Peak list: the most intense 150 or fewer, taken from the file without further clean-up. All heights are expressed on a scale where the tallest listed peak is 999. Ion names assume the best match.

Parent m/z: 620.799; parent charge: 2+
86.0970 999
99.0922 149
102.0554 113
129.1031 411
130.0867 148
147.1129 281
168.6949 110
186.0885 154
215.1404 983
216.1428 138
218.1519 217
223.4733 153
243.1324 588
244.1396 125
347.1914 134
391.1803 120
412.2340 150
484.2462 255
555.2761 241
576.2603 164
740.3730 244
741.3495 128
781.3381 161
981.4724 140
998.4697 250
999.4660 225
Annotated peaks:
147.11	y1 +K
218.15	y2 +A
347.19	y3 +E
484.25	y4 +H
740.37	y7 +GQA
998.47	y10 +SGN
243.13	b2 +IE
129.10	y1-H2O
130.09	y1-NH3
215.14	a2
186.09	int. GQ
86.10	L/I immonium
102.06	E immonium
216.14	a2 isotope
999.47	y10 isotope
Ranking:
* IESGNGQAHEAK (prob. 99%)
Modifications: none | Share of listed intensity explained: 76% | Cleavages seen: 6 of 11 | Protein: Transcriptional regulator, putative (SPD_1741, A0A0H2ZNL9) | Taxon: Streptococcus pneumoniae | Neutral mass: 1239.583 Da | Residues the ladder does not order: I1-E2, S3-N5, G6-A8

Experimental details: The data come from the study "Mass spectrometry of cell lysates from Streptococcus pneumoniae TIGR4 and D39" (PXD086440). The study's record names Streptococcus pneumoniae TIGR4 and Streptococcus pneumoniae D39. Cell lysates of Streptococcus pneumoniae strains TIGR4, a TIGR4 prp deletion mutant and D39 were fractionated by size-exclusion chromatography to identify an unknown protease. Protein bands from SDS-PAGE of the collected fractions were excised and identified by LC-MS/MS. Filtered lysates separated on Superdex 75 SEC; fractions 4-5 concentrated (10 kDa cutoff), run on 12% SDS-PAGE, Coomassie-stained bands excised and trypsin-digested; LC-MS/MS on Q Exactive HF. Digestion: trypsin. MS/MS acquired on Q Exactive HF.